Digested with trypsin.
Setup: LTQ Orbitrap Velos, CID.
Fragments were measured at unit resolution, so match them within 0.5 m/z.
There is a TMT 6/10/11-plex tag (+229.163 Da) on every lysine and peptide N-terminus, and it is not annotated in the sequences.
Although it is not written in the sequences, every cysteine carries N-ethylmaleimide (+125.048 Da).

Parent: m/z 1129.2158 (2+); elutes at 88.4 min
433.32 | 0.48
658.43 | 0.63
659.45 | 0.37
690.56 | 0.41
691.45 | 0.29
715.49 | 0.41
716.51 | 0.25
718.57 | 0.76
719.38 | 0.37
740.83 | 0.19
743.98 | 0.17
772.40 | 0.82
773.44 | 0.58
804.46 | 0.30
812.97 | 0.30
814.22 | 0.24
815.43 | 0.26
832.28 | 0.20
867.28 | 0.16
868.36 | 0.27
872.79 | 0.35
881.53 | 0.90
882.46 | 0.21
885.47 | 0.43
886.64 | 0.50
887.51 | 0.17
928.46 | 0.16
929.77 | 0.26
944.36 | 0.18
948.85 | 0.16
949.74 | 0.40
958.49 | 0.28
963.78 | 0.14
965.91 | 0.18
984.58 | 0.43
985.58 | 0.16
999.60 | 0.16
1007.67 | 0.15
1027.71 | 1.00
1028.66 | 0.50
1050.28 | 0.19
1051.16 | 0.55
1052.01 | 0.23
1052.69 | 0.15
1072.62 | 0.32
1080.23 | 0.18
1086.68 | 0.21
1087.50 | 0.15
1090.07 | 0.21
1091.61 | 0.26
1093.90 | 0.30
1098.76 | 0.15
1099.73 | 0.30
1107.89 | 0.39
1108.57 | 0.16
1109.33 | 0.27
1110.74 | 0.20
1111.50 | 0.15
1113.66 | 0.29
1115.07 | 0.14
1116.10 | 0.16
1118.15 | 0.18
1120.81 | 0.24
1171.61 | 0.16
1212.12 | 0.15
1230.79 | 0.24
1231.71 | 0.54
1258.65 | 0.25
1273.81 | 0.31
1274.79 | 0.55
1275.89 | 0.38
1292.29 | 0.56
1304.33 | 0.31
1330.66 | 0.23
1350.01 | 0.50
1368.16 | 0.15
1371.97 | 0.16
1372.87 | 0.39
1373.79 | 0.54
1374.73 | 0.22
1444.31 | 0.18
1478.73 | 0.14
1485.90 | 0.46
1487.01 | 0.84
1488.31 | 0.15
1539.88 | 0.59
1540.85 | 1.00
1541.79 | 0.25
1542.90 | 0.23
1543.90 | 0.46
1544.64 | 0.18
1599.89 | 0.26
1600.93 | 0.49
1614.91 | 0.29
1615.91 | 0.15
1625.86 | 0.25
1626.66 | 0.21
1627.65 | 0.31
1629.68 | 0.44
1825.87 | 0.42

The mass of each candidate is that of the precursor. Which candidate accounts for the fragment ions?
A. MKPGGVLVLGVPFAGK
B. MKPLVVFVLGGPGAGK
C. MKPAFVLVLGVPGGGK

B, namely MKPLVVFVLGGPGAGK. Tally of matched b and y ions: 9 for A, 19 for B and 7 for C.

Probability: 99%
Peaks accounted for: 433.32 y2; 658.43 y5; 690.56 a2; 715.49 y6; 716.51 y6 M+1; 718.57 b2; 719.38 b2 M+1; 772.40 y7; 815.43 b3; 885.47 y8; 928.46 b4; 984.58 y9; 985.58 y9 M+1; 999.60 a5; 1027.71 b5; 1028.66 b5 M+1; 1098.76 a6; 1113.66 y10-H2O; 1230.79 y11; 1273.81 b7; 1372.87 b8; 1485.90 b9; 1539.88 y14; 1599.89 b11